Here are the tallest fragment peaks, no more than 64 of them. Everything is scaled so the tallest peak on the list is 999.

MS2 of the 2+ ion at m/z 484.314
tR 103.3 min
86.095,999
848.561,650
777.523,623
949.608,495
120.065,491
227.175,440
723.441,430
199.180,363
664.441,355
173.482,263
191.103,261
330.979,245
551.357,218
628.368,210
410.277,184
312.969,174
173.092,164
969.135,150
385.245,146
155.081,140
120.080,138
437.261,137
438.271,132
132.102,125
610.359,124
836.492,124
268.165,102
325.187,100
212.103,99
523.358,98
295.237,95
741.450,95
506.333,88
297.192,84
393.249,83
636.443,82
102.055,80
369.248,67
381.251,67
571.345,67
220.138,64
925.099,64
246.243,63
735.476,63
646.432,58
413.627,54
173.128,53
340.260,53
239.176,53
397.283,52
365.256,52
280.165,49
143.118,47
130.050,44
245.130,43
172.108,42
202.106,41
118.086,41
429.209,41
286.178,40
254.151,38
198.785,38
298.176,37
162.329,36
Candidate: LLLGPGLLAT
Confidence: firm, 99%
PTMs: none
Theoretical neutral mass: 966.6114 Da
Matched intensity: 64%
Bond coverage: 7 of 9
Protein match: Proenkephalin-A (PENK, P01210)
Observed mass: 966.613 Da
Order not fixed by the main ion series: P5-G6
Peak identities: 86.095 [imm. L/I], 102.055 [y1-H2O], 120.065 [y1], 155.081 [int(GP)], 173.092 [y2-H2O], 191.103 [y2], 199.180 [a2], 212.103 [int(GPG)], 227.175 [b2], 268.165 [int(LGP)], 286.178 [y3-H2O], 325.187 [int(LGPG)], 340.260 [b3], 381.251 [int(LLGP)], 397.283 [b4], 523.358 [a6], 551.357 [b6], 571.345 [y6], 610.359 [y7-H2O], 628.368 [y7], 636.443 [a7], 646.432 [b7-H2O], 664.441 [b7], 723.441 [y8-H2O], 741.450 [y8], 777.523 [b8], 848.561 [b9]

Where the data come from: Taxonomy: Homo sapiens. Recorded for this sample: run type: fraction series; strain: SK-N-MC expressing HLA-A*02:01; material: cells; health: Ewing sarcoma; treatment: untreated; extract: HLA class I peptides (bb7.2 immunoprecipitation); fraction: 6. Enzyme: none (no digestion step). Instrument of acquisition: Orbitrap Fusion.